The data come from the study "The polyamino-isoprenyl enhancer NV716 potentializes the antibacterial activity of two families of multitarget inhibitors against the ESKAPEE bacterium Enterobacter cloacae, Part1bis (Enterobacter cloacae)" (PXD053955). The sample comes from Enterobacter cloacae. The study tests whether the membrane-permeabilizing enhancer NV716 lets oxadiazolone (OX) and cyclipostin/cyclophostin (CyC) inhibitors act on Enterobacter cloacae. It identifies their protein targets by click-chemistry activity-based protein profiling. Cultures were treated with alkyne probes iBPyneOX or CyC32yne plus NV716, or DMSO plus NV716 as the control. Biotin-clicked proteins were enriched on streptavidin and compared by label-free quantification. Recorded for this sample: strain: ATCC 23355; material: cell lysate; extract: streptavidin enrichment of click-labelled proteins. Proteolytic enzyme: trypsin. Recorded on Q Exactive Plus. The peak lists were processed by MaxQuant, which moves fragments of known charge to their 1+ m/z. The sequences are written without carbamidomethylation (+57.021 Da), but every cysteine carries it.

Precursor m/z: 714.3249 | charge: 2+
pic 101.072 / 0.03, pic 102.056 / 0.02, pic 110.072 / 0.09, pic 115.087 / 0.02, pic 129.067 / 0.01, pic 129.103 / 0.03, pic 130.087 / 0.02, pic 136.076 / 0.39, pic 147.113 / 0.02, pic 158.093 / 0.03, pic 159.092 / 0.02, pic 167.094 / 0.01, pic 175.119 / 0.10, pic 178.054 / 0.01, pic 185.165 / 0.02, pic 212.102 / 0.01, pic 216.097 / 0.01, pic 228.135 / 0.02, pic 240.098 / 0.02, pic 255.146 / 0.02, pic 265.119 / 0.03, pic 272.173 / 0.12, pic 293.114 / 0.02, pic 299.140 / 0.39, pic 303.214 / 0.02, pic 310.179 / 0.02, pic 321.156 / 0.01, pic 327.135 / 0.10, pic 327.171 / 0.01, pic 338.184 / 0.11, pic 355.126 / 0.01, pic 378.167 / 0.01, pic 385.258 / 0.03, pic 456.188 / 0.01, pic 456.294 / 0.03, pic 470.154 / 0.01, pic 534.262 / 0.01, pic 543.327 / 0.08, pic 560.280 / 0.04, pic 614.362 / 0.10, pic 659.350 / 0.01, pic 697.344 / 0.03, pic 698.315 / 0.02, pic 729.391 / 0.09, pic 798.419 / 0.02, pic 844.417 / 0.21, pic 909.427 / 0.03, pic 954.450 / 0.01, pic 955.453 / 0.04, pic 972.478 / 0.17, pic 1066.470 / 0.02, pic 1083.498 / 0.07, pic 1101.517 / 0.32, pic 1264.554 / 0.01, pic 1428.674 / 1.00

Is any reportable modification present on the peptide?
No, nothing to report.

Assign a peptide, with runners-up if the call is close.
YYEQDDASALPR (confidence 99%)

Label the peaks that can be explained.
- 175.12: y1
- 272.17: y2
- 385.26: y3
- 456.29: y4
- 543.33: y5
- 614.36: y6
- 729.39: y7
- 844.42: y8
- 972.48: y9
- 1101.52: y10
- 327.14: b2
- 158.09: y1-NH3
- 255.15: y2-NH3
- 955.45: y9-NH3
- 299.14: a2
- 265.12: internal-YE-CO
- 293.11: internal-YE
- 101.07: immonium Q
- 102.06: immonium E
- 136.08: immonium Y

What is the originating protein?
Dihydroxy-acid dehydratase (ilvD, A0ABD0C1C5), residues 246 to 257 (other genes whose proteins hold it: 1).

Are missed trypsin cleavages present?
No missed cleavages.

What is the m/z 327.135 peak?
mz=327.135; ion=b2; description=the first 2 residues (YY), charge 1+

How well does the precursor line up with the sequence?
Error -0.9 ppm vs. calculated m/z 714.3255.